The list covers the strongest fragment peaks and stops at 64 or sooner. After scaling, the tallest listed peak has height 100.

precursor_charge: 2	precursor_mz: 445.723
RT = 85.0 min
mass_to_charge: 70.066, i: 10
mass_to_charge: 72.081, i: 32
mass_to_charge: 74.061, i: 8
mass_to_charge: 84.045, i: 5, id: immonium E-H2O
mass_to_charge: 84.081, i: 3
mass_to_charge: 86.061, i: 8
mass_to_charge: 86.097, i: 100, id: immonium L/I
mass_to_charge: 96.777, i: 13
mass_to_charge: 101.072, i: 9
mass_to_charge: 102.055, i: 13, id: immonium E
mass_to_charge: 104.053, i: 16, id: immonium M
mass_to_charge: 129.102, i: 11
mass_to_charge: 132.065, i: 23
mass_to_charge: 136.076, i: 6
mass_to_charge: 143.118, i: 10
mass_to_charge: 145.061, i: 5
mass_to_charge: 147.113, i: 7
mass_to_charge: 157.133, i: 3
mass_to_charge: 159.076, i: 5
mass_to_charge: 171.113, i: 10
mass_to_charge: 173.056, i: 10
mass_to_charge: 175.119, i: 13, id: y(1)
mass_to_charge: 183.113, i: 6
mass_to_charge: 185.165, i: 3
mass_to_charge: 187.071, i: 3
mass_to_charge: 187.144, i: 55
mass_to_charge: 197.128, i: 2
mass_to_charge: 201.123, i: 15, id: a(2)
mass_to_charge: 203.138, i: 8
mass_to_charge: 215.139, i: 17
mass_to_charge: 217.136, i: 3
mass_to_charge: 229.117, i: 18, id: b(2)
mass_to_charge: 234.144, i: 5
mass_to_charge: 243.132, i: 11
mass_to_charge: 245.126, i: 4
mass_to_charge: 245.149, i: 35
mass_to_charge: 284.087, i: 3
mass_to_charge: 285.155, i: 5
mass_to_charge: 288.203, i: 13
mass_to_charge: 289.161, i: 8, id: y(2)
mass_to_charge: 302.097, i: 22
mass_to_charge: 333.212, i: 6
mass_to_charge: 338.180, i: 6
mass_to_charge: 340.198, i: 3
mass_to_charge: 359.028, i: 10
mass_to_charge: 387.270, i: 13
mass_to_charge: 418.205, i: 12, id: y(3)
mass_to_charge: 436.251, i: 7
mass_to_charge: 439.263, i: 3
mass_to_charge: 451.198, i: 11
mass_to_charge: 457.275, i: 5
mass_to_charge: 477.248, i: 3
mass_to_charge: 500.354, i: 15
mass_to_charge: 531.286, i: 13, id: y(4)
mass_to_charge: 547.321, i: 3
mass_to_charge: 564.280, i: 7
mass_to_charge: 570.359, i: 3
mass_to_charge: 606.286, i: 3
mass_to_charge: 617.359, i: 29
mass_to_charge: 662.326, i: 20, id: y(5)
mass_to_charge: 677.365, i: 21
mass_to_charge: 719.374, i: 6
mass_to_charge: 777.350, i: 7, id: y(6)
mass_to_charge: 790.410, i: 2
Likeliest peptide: LDMIENR (0.99)
PTMs: none | Theoretical neutral mass: 889.4328 Da | Share of listed intensity explained: 32% | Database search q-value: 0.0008 | Measured neutral mass: 889.431 Da | Order not shown by the fragments: none

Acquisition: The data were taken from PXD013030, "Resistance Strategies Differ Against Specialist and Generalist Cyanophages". Experimental condition: organism: Synechococcus; treatment: cyanophage infection. The proteins had been digested by trypsin. Mass spectrometer Q Exactive, fragmentation HCD.